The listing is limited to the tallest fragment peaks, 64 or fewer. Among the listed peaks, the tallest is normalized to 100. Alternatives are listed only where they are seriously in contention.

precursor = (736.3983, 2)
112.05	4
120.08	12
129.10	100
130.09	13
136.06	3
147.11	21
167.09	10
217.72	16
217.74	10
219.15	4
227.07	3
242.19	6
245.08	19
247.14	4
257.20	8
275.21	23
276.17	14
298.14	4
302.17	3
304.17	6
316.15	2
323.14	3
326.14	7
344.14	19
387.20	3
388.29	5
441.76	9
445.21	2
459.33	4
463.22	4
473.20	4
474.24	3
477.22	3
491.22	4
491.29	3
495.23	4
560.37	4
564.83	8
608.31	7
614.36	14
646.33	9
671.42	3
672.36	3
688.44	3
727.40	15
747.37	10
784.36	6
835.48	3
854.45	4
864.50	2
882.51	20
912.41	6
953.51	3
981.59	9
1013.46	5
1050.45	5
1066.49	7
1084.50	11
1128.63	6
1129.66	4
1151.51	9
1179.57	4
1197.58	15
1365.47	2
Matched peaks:
147.11,y1 +K
275.21,y2 +K
388.29,y3 +I
459.33,y4 +A
560.37,y5 +T
688.44,y6 +Q
882.51,y7 +H(+57.02)
441.76,y7^2
981.59,y8 +V
491.29,y8^2
564.83,y9^2 +F
614.36,y10^2 +V
245.08,b2 +ED
344.14,b3 +V
491.22,b4 +F
784.36,b6 +VH(+57.02)
1013.46,b8 +QT
1084.50,b9 +A
1197.58,b10 +I
129.10,y1-H2O
130.09,y1-NH3
257.20,y2-H2O
864.50,y7-H2O
227.07,b2-H2O
326.14,b3-H2O
473.20,b4-H2O
1066.49,b9-H2O
1179.57,b10-H2O
316.15,a3
463.22,a4
727.40,parent-H2O^2
219.15,VF-CO internal
242.19,IK internal
247.14,VF internal
323.14,H(+57.02)Q internal
495.23,H(+57.02)QTA internal
120.08,immonium F
Peptide matches:
1. EDVFVH(+57.02)QTAIKK - 0.90
Modified residues: carbamidomethylation on H6
Molecular formula: C66H106N18O20
Explained intensity: 73%
Bonds covered: 10 of 11
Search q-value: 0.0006
Precursor neutral mass: 1470.782 Da

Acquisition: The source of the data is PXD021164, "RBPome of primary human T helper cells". The material is from Homo sapiens. The sample: material: CD4+ T helper cells (TH0 culture); treatment: UV crosslinking; extract: oligo-dT RNA interactome capture eluate, RNase treated. The protease here was trypsin. Instrument and fragmentation method: Q Exactive HF, HCD.